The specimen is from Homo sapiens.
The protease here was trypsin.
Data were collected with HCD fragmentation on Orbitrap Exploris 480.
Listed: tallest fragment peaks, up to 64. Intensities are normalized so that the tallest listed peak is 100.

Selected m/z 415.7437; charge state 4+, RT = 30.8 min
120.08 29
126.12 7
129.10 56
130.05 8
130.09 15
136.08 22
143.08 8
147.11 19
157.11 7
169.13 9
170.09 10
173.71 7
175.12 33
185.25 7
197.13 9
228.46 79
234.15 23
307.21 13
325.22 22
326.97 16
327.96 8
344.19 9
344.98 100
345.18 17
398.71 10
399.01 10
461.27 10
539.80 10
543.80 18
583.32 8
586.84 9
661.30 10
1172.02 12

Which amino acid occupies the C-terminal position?
Residue: lysine (K).

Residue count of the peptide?
Its length is 15 residues.

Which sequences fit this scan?
KPVLGSYRGQIVQSK (prob. 0.99)

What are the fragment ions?
129.10	y1-H2O
130.09	y1-NH3
136.08	immonium Y
147.11	y1
234.15	y2
307.21	b3-H2O
325.22	b3
344.19	y3-H2O
345.18	y3-NH3
461.27	y4
539.80	y9²⁺
543.80	b10²⁺
583.32	y10²⁺

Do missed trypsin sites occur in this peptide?
Yes: after R8 (1 in all).

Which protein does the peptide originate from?
Cytoskeleton-associated protein 2 (CKAP2, Q8WWK9), residues 173 to 187.

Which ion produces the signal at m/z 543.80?
That peak, m/z 543.80, is b10²⁺: the first 10 residues (KPVLGSYRGQ), charge 2+.